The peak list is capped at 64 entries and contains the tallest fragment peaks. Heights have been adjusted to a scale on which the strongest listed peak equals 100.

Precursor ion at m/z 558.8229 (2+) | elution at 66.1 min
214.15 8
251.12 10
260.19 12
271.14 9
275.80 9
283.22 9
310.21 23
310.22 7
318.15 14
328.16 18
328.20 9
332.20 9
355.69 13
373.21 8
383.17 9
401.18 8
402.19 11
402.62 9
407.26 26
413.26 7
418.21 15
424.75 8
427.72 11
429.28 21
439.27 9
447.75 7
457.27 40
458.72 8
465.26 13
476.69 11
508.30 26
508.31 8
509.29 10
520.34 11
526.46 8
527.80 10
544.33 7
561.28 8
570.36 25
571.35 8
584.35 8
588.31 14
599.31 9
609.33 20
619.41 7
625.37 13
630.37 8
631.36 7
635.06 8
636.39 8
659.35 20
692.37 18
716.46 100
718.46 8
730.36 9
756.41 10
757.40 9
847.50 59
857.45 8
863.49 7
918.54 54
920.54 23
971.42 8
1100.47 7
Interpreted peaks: 260.19: y2; 310.21: y5^2; 328.16: int MPV; 383.17: b4-H2O; 401.18: b4; 407.26: y3; 508.30: y9^2; 520.34: y4; 570.36: int PVIFI; 619.41: y5; 692.37: b7-H2O; 716.46: y6; 847.50: y7; 857.45: b8; 918.54: y8
Likeliest peptide: TPAMPVIFIK 99%
Modifications: none; Formula: C54H89N11O12S; Calculated mass: 1115.6413 Da; Precursor error: -9.0 ppm; Matched intensity: 43%; Backbone bonds with an ion: 8 of 9; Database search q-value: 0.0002; Cleavage: one end was not made by the enzyme

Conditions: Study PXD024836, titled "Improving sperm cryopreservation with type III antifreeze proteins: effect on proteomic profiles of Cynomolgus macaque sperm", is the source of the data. The sample: organism: Macaca fascicularis; material: sperm. enzyme=trypsin. Spectra from timsTOF Pro.